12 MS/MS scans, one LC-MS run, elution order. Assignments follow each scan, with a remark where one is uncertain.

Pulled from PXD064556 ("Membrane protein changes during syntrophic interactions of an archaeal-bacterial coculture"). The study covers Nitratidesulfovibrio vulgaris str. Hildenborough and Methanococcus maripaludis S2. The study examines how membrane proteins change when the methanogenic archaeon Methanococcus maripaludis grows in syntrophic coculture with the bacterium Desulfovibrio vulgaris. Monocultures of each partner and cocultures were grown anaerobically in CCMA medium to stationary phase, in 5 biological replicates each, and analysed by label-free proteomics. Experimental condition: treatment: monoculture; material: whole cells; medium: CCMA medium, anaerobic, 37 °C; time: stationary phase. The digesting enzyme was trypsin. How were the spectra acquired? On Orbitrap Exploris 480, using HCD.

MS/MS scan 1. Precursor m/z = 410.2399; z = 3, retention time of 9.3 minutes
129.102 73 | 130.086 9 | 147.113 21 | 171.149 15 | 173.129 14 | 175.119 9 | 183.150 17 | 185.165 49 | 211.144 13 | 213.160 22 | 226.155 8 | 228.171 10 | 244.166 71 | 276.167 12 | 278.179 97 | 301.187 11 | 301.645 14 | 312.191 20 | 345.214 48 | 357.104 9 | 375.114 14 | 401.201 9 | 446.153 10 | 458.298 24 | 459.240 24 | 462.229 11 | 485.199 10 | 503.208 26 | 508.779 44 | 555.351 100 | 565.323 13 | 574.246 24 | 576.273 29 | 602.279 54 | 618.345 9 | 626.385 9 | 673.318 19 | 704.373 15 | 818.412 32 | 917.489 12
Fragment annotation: 185.165 [a2], 508.779 [y9++], 818.412 [y7], 576.273 [y5], 459.240 [y8++], 213.160 [b2], 704.373 [y6], 565.323 [y10++], 276.167 [y2], 917.489 [y8], 462.229 [y4], 175.119 [y1], 401.201 [y7-NH3++]
Top candidate: VLVVNKNGETR [firm, 99%]
Calculated mass: 1227.6935 Da | Organism: Methanococcus maripaludis | Measured neutral mass: 1227.698 Da

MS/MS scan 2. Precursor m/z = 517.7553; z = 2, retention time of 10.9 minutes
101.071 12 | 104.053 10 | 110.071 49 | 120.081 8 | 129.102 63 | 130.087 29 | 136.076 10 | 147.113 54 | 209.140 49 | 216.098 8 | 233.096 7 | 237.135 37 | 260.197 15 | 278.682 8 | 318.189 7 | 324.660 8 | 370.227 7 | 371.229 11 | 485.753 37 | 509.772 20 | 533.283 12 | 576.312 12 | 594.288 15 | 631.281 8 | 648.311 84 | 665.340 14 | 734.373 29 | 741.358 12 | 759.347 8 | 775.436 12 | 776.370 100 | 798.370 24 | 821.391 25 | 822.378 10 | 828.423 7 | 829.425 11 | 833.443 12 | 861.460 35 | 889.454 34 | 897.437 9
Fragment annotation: 129.102 [y1-H2O], 147.113 [y1], 110.071 [imm. H], 209.140 [a2], 237.135 [b2], 485.753 [precursor-CH4SO++], 734.373 [y6-CH4SO], 130.087 [y1-NH3], 798.370 [y6], 594.288 [b5], 833.443 [y7-CH4SO], 741.358 [b6], 104.053 [imm. M], 897.437 [y7], 120.081 [imm. F], 318.189 [b3-H2O]
Top candidate: HVVEEFM[Oxidation]K [firm, 99%]
Calculated mass: 1033.4903 Da | Organism: Methanococcus maripaludis | Measured neutral mass: 1033.496 Da

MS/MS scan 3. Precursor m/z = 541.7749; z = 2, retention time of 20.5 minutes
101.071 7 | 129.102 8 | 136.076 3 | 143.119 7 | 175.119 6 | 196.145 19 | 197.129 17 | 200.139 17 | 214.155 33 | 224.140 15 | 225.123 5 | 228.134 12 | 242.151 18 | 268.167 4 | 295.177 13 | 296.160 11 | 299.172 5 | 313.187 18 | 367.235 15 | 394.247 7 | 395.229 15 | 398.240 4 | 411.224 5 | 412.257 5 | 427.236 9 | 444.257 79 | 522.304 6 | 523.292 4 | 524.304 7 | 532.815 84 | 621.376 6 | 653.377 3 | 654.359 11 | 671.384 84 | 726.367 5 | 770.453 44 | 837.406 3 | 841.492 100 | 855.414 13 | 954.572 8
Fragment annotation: 200.139 [a2], 855.414 [y7], 228.134 [b2], 129.102 [y1-H2O], 524.304 [y4], 411.224 [y3], 726.367 [y6], 837.406 [y7-H2O], 136.076 [imm. Y]
Top candidate: NLEDSIYTK [good, 90%]
Calculated mass: 1081.5292 Da | Organism: Methanococcus maripaludis | Measured neutral mass: 1081.535 Da
Another precursor seems to contribute: QLAVQVPTAR/2 at m/z 541.82, with 175.119 [y1], 242.151 [b2], 313.187 [b3], 412.257 [b4], 444.257 [y4], 671.384 [y6], 770.453 [y7], 841.492 [y8], 954.572 [y9]

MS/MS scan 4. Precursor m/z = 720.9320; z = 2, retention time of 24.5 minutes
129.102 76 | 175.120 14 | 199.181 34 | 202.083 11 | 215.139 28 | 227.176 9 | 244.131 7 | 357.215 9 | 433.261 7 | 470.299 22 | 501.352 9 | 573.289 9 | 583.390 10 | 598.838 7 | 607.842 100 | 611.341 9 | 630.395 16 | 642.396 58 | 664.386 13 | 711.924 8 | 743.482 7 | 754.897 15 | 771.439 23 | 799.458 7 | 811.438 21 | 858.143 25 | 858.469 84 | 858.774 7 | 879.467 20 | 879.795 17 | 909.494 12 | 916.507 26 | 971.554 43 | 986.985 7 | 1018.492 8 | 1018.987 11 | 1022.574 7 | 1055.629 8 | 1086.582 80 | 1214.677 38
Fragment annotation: 607.842 [y11++], 858.469 [y8], 1086.582 [y10], 642.396 [y6], 971.554 [y9], 1214.677 [y11], 199.181 [a2], 771.439 [y7], 470.299 [b4], 664.386 [y12++], 357.215 [internal IKD], 227.176 [b2], 711.924 [precursor-H2O++], 598.838 [y11-H2O++], 244.131 [internal KD], 799.458 [b7]
Top candidate: LIKDLSEPVRIGT [good, 90%]
Calculated mass: 1439.8348 Da | Organism: Methanococcus maripaludis | Measured neutral mass: 1439.849 Da

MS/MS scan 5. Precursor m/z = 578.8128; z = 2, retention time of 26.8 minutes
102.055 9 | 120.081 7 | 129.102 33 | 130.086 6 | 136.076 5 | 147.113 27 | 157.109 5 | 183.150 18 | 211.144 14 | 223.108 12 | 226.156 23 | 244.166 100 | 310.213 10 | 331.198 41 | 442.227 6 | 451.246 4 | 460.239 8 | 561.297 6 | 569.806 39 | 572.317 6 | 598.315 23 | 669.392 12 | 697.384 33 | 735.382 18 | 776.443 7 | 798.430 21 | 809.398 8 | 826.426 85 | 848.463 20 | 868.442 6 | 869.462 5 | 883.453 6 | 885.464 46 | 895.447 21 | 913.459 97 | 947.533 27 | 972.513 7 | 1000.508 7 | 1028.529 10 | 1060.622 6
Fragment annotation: 244.166 [y2], 913.459 [b7], 826.426 [b6], 885.464 [a7], 331.198 [y3], 569.806 [precursor-H2O++], 697.384 [b5], 129.102 [y1-H2O], 147.113 [y1], 598.315 [b4], 226.156 [y2-H2O], 895.447 [b7-H2O], 798.430 [a6], 669.392 [a5], 102.055 [imm. E], 809.398 [b6-NH3], 460.239 [y4], 120.081 [imm. F], 1000.508 [y8], 130.086 [y1-NH3], 442.227 [y4-H2O], 451.246 [b3]
Top candidate: RFFFVESPK [firm, 99%]
Calculated mass: 1155.6077 Da | Organism: Methanococcus maripaludis | Measured neutral mass: 1155.611 Da

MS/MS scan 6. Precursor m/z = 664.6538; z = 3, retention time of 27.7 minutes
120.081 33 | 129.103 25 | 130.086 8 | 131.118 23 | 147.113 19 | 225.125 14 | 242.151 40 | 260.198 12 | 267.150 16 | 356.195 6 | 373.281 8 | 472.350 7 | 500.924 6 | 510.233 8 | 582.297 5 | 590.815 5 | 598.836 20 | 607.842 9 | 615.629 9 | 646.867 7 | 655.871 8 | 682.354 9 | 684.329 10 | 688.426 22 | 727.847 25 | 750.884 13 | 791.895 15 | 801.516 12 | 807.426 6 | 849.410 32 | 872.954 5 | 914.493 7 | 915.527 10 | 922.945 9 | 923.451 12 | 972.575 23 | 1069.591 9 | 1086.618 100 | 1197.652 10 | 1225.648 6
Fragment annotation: 120.081 [imm. F], 849.410 [y15++], 129.103 [y1-H2O], 727.847 [y13++], 147.113 [y1], 267.150 [a2], 791.895 [y14++], 923.451 [y16++ M+1], 684.329 [y12++], 922.945 [y16++], 615.629 [y16+++], 130.086 [y1-NH3]
Top candidate: FFDKSGWTYRWEGGGAK [good, 90%]
Calculated mass: 1990.9326 Da | Organism: Methanococcus maripaludis | Measured neutral mass: 1990.940 Da

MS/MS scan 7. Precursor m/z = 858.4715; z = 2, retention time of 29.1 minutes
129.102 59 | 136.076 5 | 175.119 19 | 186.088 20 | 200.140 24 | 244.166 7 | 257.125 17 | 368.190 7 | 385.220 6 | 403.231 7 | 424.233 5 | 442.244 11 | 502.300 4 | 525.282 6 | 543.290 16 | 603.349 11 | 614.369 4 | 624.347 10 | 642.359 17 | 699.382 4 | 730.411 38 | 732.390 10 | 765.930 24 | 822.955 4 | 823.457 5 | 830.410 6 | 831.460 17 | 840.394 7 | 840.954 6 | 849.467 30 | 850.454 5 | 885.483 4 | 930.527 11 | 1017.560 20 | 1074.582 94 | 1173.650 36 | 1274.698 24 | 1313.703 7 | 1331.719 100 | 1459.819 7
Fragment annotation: 1331.719 [y13], 1074.582 [y10], 730.411 [y14++], 1173.650 [y11], 849.467 [precursor-H2O++], 200.140 [internal AK], 765.930 [y15++], 1274.698 [y12], 186.088 [b2], 1017.560 [y9], 175.119 [y1], 831.460 [y7], 257.125 [b3], 642.359 [b7], 543.290 [b6], 442.244 [b5], 930.527 [y8], 603.349 [y5], 732.390 [y6], 624.347 [b7-H2O], 1313.703 [b14], 403.231 [y3], 368.190 [b4-NH3], 1459.819 [y14], 525.282 [b6-H2O], 385.220 [b4], 823.457 [y16++ M+1], 424.233 [b5-H2O], 822.955 [y16++], 885.483 [b10], 699.382 [b8], 502.300 [y4]
Top candidate: ANAKGTVGSVVETVIDR [firm, 99%]
Calculated mass: 1714.9214 Da | Organism: Methanococcus maripaludis | Measured neutral mass: 1714.928 Da

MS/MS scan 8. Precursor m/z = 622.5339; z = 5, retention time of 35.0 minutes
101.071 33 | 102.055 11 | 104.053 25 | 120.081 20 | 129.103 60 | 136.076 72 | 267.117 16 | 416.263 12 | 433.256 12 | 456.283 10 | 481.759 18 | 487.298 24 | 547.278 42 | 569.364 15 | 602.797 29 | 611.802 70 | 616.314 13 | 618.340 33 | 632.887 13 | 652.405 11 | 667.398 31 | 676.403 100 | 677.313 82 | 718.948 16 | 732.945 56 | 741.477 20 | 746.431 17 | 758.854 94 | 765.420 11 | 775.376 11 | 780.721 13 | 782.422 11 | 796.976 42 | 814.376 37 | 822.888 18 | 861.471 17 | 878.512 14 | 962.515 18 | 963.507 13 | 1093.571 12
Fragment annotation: 676.403 [b12++], 758.854 [y12++], 677.313 [y11++], 136.076 [imm. Y], 611.802 [y10++], 732.945 [b13++], 796.976 [b14++], 547.278 [y9++], 814.376 [y13-NH3++], 101.071 [imm. Q], 618.340 [y5], 667.398 [b12-H2O++], 602.797 [y10-H2O++], 104.053 [imm. M], 487.298 [y4], 962.515 [y8], 481.759 [y8++], 822.888 [y13++], 746.431 [y6], 861.471 [y7], 569.364 [b5], 878.512 [b15++], 632.887 [b11++], 780.721 [y19+++], 416.263 [y3], 652.405 [b6-H2O], 102.055 [imm. E], 456.283 [b4]
Top candidate: KIVDLTVLRPESLQYMEMTDKMAIQR [firm, 99%]
Calculated mass: 3107.6181 Da | Organism: Methanococcus maripaludis | Measured neutral mass: 3107.633 Da

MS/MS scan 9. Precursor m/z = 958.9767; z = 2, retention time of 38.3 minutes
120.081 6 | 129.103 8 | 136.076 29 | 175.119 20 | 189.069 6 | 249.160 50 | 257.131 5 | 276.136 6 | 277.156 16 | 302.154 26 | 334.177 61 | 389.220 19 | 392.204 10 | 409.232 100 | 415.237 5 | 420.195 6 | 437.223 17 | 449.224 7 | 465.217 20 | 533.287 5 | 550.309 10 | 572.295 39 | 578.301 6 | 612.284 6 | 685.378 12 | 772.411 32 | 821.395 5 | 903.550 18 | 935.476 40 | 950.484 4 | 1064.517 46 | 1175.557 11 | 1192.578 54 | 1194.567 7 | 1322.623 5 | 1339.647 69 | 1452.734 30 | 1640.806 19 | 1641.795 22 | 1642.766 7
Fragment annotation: 409.232 [y3], 1339.647 [y10], 334.177 [b3], 1192.578 [y9], 249.160 [a2], 1064.517 [y8], 935.476 [y7], 572.295 [y4], 772.411 [y6], 1452.734 [y11], 136.076 [imm. Y], 302.154 [internal IGM], 175.119 [y1], 465.217 [b4], 389.220 [internal LFQ], 1640.806 [y13], 437.223 [a4], 277.156 [b2], 685.378 [y5], 1175.557 [y9-NH3], 392.204 [y3-NH3], 550.309 [a5], 449.224 [internal GMLF], 578.301 [b5], 189.069 [internal GM], 120.081 [imm. F], 276.136 [internal FQ], 415.237 [internal IGML], 1322.623 [y10-NH3]
Top candidate: YIGMLFQEYSLYPHR [firm, 99%]
Calculated mass: 1915.9291 Da | Organism: Methanococcus maripaludis | Measured neutral mass: 1915.939 Da

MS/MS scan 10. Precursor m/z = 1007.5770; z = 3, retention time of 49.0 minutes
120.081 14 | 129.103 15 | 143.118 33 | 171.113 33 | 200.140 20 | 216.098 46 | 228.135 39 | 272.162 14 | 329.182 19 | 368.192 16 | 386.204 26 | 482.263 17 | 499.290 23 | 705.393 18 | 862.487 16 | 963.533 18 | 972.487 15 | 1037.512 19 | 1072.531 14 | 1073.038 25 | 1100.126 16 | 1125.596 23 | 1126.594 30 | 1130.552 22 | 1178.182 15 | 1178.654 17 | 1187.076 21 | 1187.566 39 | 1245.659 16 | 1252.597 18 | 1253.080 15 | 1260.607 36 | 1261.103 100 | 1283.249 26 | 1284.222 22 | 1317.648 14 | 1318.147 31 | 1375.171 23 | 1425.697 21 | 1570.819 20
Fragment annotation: 228.135 [b2], 1283.249 [y24++], 200.140 [a2], 705.393 [b7-H2O], 1100.126 [y20++], 1245.659 [y11], 129.103 [y1-H2O], 1178.182 [y22++]
Top candidate: LNIDPLGVSIDSLLIIVPKDKAGEIMEK [tentative, 60%] or none of these [tentative, 40%]
Measured neutral mass: 3019.709 Da

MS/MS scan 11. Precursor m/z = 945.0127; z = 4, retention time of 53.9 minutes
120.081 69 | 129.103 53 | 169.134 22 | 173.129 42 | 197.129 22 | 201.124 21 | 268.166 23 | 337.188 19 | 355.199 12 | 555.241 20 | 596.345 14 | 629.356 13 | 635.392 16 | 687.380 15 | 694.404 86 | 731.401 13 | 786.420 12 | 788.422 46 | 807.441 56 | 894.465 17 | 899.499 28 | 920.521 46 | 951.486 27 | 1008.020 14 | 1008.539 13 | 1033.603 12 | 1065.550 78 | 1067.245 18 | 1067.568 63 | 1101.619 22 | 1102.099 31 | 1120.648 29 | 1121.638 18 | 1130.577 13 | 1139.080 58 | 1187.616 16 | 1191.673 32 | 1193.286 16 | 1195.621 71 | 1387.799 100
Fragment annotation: 1387.799 [y13], 694.404 [y13++], 1065.550 [b19++], 1195.621 [b21++], 120.081 [imm. F], 1139.080 [b20++], 807.441 [y7], 129.103 [y1-H2O], 788.422 [b14++], 920.521 [y8], 173.129 [internal SL-CO], 1191.673 [y11], 1120.648 [y10], 899.499 [b8], 951.486 [b17++], 268.166 [internal PVA], 197.129 [internal PV], 169.134 [internal PV-CO], 201.124 [internal SL], 555.241 [internal PDNID], 894.465 [b16++], 635.392 [y5], 1008.020 [b18++], 596.345 [y11++], 731.401 [b13++], 629.356 [b11++], 1130.577 [b20-NH3++], 355.199 [internal PVAS], 1033.603 [y9], 786.420 [b7]
Top candidate: KMLGDQLLKMVGFNPDNIDFIPVASLLGDNVFKK [firm, 99%]
Calculated mass: 3776.0045 Da | Organism: Methanococcus maripaludis | Measured neutral mass: 3776.022 Da

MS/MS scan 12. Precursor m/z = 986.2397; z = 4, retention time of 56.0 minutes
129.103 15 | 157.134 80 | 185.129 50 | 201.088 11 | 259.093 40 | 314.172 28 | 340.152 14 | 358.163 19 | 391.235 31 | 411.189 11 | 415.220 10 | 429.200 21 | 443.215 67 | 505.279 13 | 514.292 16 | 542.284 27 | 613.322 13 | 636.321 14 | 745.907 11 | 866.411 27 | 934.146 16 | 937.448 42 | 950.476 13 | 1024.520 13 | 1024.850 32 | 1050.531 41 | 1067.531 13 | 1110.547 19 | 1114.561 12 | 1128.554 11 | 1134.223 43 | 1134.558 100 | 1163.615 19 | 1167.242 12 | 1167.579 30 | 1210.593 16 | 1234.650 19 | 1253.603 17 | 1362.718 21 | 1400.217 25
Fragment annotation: 1134.558 [y31+++ M+1], 157.134 [a2], 443.215 [b4], 185.129 [b2], 1134.223 [y31+++], 937.448 [y8], 1050.531 [y9], 259.093 [internal EE], 1024.850 [y28+++ M+1], 391.235 [y3], 1167.579 [y32+++ M+1], 314.172 [b3], 542.284 [b5], 866.411 [y7], 1400.217 [y25++], 429.200 [internal EEVA], 1362.718 [y13], 358.163 [internal EEV], 1163.615 [y10], 1110.547 [y30+++], 1234.650 [y11], 514.292 [a5], 129.103 [y1-H2O], 340.152 [internal EEV-H2O], 636.321 [y5], 1067.531 [y29+++], 613.322 [b6], 950.476 [y17++], 505.279 [y4], 1024.520 [y28+++], 1167.242 [y32+++], 201.088 [internal AE], 745.907 [y14++], 415.220 [a4]
Top candidate: AIEEVAEETGNPEFAKLVDYMDKGAAIIATEMNPFK [firm, 99%]
Calculated mass: 3940.9115 Da | Organism: Methanococcus maripaludis | Measured neutral mass: 3940.930 Da